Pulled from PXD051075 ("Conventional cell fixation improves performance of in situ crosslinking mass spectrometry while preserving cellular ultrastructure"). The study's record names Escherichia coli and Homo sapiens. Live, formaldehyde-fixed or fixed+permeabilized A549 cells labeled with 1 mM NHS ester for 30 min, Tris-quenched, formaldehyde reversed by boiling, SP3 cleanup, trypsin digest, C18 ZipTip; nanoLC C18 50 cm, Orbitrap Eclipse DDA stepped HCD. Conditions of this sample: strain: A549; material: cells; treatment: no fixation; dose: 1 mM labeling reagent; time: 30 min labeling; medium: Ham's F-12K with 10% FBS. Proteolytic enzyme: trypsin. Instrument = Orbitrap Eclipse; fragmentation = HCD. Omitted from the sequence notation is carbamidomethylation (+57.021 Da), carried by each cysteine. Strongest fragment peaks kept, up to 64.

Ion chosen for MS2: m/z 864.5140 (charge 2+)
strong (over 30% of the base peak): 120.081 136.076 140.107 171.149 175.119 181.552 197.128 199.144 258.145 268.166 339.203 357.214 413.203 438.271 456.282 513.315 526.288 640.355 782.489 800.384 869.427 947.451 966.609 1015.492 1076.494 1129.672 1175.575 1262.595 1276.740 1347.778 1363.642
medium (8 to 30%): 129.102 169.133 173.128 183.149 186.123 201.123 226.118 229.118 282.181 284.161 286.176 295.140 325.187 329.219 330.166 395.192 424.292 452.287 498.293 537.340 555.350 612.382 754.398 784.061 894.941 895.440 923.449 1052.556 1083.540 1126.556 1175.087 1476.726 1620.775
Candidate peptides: {"LGPLAFYK(prop)GLVPAGIR": "90%"}
Mods: propionylation on K8 | Molecular formula: C84H134N20O19 | Precursor mass error: +0.0 ppm | Matched intensity: 34% | Backbone bonds with an ion: 9 of 15 | Protein match: Mitochondrial dicarboxylate carrier (SLC25A10, Q9UBX3) | Location: 247-262 | Organism: Homo sapiens | Neutral mass: 1727.013 Da | Residues the ladder does not order: L1-P3, G9-L10, P12-I15
Marked peaks: 1276.740 (y11), 1129.672 (y10), 513.315 (y5), 782.489 (y8), 966.609 (y9), 268.166 (b3), 1347.778 (y12), 339.203 (GPLA internal), 175.119 (y1), 136.076 (Imm-Y), 120.081 (Imm-F), 226.118 (PAG internal), 282.181 (PLA internal), 612.382 (y6), 325.187 (VPAG internal), 424.292 (a5), 452.287 (b5)